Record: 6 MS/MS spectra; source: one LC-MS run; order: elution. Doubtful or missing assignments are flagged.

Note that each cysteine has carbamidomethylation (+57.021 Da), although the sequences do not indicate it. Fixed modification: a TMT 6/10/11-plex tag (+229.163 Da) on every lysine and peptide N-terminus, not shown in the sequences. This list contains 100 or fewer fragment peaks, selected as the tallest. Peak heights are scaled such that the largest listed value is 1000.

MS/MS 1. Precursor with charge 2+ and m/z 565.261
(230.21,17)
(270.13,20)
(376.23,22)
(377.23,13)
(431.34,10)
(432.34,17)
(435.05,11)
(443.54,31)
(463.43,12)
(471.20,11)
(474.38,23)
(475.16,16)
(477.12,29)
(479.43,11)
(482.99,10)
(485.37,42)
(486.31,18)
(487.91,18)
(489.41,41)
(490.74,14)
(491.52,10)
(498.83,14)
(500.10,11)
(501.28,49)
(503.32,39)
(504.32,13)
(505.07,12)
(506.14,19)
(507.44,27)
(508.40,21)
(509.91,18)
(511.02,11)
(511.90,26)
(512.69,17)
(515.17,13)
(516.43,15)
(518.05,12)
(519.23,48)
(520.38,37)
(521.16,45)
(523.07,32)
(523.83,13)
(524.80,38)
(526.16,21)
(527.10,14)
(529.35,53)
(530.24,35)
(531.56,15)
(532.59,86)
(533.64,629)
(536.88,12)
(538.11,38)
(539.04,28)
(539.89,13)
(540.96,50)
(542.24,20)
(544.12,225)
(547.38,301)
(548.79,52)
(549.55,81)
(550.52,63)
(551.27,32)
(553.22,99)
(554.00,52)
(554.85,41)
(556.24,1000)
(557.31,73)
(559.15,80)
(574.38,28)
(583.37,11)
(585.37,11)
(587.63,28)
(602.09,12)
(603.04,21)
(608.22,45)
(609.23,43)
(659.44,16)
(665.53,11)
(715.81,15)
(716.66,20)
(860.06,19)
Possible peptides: unidentified

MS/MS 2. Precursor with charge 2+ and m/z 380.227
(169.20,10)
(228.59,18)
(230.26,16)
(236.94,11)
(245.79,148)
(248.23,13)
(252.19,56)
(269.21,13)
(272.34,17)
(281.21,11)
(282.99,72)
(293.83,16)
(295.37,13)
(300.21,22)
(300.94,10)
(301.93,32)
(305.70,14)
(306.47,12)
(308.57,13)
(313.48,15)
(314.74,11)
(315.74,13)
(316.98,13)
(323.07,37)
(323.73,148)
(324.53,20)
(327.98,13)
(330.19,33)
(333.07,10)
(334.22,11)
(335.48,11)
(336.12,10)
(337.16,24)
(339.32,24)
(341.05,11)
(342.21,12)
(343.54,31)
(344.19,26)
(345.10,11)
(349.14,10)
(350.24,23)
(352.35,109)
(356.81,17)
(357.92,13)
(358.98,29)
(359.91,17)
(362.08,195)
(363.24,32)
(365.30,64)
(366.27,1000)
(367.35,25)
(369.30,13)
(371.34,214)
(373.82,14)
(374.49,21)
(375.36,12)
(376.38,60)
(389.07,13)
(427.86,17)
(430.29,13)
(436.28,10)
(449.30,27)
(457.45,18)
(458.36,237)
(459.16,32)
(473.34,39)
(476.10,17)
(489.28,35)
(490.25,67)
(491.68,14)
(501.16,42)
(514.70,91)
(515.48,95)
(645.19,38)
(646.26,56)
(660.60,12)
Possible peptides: none found

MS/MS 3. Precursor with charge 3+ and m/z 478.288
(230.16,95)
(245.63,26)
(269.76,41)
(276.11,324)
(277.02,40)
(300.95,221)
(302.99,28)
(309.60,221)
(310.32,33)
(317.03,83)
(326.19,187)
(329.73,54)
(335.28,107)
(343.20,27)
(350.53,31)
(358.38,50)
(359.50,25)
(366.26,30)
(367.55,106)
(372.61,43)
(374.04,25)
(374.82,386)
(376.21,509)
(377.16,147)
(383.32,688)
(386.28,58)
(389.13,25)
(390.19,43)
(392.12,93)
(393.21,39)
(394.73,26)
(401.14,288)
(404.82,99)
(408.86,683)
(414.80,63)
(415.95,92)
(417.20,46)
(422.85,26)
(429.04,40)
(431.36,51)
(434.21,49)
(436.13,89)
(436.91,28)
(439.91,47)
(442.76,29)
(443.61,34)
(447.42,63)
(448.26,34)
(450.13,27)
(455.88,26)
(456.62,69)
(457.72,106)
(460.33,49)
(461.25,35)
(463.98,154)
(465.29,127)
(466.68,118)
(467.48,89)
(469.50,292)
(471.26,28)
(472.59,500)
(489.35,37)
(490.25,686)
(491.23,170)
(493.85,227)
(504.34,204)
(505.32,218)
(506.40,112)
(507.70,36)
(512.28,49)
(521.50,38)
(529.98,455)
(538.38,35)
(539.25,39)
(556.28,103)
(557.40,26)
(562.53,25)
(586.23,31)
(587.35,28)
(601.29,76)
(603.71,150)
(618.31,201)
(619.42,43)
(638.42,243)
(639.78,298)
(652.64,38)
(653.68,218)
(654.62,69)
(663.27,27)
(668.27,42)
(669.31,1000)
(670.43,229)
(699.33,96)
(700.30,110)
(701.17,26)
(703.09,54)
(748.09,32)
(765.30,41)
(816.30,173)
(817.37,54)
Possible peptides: no peptide assigned

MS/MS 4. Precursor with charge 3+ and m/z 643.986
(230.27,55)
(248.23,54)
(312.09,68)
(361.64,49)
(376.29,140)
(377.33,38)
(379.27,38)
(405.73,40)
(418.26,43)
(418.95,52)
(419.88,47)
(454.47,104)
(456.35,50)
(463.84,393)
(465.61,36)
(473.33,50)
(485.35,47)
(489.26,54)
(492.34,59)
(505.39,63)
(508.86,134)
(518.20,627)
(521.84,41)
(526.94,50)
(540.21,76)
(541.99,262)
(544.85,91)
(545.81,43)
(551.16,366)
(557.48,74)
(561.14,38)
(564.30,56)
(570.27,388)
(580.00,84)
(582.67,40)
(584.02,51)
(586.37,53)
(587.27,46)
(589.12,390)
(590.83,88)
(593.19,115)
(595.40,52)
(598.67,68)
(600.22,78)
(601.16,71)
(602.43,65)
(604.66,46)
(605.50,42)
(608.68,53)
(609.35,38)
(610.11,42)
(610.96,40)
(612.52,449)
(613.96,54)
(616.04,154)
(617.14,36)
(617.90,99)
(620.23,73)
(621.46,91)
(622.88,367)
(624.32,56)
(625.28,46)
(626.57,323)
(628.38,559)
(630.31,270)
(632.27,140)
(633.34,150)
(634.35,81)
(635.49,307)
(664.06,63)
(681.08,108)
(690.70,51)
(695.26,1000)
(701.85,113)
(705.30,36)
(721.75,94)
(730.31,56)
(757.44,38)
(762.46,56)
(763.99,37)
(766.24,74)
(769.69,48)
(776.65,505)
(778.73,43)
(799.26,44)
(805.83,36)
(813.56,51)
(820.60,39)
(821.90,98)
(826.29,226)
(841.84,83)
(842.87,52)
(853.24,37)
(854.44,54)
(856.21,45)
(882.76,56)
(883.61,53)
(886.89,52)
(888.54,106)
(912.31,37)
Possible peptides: unknown

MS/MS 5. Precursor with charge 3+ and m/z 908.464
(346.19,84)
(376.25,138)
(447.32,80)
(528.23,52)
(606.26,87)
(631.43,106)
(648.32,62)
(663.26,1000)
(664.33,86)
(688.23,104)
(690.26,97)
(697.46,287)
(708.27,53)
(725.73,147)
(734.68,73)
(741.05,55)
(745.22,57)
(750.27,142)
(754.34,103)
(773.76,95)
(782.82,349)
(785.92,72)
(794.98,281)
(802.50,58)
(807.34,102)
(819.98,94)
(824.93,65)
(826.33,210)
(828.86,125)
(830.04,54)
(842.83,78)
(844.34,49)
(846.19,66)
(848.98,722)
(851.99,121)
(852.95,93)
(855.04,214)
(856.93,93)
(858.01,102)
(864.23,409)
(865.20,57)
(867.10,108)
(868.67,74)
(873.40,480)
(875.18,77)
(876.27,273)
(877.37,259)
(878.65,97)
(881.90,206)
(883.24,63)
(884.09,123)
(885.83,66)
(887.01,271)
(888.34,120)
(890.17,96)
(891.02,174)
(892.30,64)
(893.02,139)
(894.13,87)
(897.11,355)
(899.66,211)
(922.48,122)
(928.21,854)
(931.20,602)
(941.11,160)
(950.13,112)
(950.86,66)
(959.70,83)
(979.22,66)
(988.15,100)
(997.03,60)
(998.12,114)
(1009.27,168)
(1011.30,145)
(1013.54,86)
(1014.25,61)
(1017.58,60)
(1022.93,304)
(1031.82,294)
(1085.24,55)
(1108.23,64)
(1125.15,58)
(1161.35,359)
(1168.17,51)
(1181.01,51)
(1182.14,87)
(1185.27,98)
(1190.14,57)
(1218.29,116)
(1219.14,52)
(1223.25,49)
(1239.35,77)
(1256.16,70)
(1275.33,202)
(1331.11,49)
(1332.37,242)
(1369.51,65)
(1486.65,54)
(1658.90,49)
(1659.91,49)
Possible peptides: not identified

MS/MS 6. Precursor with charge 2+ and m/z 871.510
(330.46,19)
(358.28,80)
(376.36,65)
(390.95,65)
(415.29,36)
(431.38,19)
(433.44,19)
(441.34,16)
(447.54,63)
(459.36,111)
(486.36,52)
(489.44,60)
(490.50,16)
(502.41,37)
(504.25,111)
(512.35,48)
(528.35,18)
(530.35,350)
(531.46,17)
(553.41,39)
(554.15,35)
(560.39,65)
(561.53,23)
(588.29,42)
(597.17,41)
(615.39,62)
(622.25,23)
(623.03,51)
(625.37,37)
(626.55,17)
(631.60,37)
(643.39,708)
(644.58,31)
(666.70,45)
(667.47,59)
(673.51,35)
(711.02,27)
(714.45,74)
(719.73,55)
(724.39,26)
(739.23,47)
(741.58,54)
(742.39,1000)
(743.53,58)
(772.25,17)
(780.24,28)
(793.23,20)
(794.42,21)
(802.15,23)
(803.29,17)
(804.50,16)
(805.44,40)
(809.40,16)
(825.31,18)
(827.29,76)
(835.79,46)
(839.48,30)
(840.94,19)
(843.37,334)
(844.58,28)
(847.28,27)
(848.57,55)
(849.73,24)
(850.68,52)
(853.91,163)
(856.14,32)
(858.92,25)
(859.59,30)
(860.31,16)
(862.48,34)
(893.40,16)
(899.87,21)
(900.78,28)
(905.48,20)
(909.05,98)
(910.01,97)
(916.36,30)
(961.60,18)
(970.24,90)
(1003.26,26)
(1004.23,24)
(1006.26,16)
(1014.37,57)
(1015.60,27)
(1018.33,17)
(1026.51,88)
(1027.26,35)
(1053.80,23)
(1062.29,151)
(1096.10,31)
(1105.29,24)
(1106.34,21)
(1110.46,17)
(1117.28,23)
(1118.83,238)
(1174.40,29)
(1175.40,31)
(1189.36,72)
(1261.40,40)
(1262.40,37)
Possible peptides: no peptide assigned

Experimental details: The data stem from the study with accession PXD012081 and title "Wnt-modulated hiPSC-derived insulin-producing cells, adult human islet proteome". The origin of the sample is Homo sapiens. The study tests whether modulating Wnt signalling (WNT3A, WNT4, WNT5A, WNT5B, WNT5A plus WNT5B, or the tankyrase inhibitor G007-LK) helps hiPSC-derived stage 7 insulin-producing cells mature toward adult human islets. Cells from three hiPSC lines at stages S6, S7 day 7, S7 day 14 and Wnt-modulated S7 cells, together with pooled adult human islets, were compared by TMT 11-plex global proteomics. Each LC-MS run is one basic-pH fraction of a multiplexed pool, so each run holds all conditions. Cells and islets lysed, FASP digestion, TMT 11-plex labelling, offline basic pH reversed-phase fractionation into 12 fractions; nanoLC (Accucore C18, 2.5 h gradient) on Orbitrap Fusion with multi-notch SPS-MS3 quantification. Protein cleavage by trypsin. The instrument was Orbitrap Fusion, and the fragmentation method was CID. Low-resolution MS/MS; allow 0.5 m/z on fragment masses.